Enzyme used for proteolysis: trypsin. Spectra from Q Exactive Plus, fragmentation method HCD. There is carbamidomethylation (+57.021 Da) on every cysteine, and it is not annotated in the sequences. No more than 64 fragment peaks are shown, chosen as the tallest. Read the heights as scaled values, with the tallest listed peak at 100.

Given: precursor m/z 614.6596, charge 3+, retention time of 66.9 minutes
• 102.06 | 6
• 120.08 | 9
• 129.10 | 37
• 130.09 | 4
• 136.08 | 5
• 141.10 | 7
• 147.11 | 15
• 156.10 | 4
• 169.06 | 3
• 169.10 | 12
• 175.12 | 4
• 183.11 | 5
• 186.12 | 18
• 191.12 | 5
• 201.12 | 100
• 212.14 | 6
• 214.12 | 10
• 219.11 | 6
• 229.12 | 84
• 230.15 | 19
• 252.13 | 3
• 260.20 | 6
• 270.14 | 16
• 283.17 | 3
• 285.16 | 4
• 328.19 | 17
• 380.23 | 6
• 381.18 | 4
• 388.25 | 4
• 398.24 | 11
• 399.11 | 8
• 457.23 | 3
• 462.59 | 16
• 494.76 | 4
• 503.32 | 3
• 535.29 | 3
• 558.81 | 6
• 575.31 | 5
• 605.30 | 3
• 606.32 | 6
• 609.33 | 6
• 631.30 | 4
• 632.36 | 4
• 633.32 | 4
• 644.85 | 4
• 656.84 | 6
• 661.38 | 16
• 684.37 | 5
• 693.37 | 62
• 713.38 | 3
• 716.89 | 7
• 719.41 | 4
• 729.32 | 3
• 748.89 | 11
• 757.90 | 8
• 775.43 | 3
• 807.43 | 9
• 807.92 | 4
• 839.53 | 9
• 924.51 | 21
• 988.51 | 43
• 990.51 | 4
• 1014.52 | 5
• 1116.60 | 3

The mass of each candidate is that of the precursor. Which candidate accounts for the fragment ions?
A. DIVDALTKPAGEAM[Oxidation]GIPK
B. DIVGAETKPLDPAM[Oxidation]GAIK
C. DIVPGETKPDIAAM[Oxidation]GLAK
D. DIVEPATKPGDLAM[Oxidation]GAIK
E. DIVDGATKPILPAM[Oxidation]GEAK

The answer is D, DIVEPATKPGDLAM[Oxidation]GAIK.

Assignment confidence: 99%
Peaks accounted for: {"imm. E": 102.06, "y1-H2O": 129.10, "y1-NH3": 130.09, "int. PA-CO": 141.10, "y1": 147.11, "int. PA": 169.10, "a2": 201.12, "int. TK-H2O": 212.14, "b2": 229.12, "int. TK": 230.15, "int. PAT-H2O": 252.13, "y2": 260.20, "int. PAT": 270.14, "b3": 328.19, "y4": 388.25, "int. PATK": 398.24, "b4": 457.23, "y10(2+)": 494.76, "y5": 535.29, "y11(2+)": 558.81, "y12(2+)": 609.33, "y13(2+)": 644.85, "y14-CH4SO(2+)": 661.38, "y14-H2O(2+)": 684.37, "y14(2+)": 693.37, "y7": 719.41, "y15-H2O(2+)": 748.89, "y15(2+)": 757.90, "y16-CH4SO(2+)": 775.43, "y16(2+)": 807.43, "y10-CH4SO": 924.51, "y10": 988.51, "y11": 1116.60}